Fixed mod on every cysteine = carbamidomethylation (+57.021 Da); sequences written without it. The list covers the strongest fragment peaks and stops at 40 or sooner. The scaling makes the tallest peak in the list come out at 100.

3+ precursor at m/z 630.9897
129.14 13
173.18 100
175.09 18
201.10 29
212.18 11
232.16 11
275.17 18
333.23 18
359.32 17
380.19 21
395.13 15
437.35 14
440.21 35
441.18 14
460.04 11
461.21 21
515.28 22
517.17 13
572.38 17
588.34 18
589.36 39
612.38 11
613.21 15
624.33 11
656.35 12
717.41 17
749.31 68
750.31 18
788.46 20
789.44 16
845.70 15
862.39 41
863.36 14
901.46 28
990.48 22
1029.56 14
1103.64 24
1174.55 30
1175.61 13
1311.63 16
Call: SLLEHHALQLCQQTGR
Chance of being right: 99%
Mods: only the fixed ones; Chemical formula: C79H131N27O25S; Calculated mass: 1889.9530 Da; Error: -3.0 ppm; Intensity explained: 70%; Bond coverage: 12 of 15; Order not shown by the fragments: S1-L2, L3-H5
Assignments: 175.09 -> y1, 232.16 -> y2, 333.23 -> y3, 461.21 -> y4, 589.36 -> y5, 749.31 -> y6, 862.39 -> y7, 990.48 -> y8, 1103.64 -> y9, 1174.55 -> y10, 1311.63 -> y11, 656.35 -> y11 2+, 201.10 -> b2, 717.41 -> b6, 359.32 -> b6 2+, 788.46 -> b7, 901.46 -> b8, 1029.56 -> b9, 515.28 -> b9 2+, 173.18 -> a2, 750.31 -> y6 isotope, 863.36 -> y7 isotope, 1175.61 -> y10 isotope

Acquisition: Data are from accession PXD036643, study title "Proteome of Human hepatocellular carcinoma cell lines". Sample from Homo sapiens. The sample: run type: fraction series; strain: HCCLM3; material: cultured cells; health: hepatocellular carcinoma; medium: DMEM with 10% fetal bovine serum; extract: whole-cell lysate tryptic peptides, high-pH reversed-phase fractionated; fraction: 5. Protein digestion was performed with trypsin. Acquired on Q Exactive HF with HCD. The fragment scans are low resolution (about ±0.5 m/z).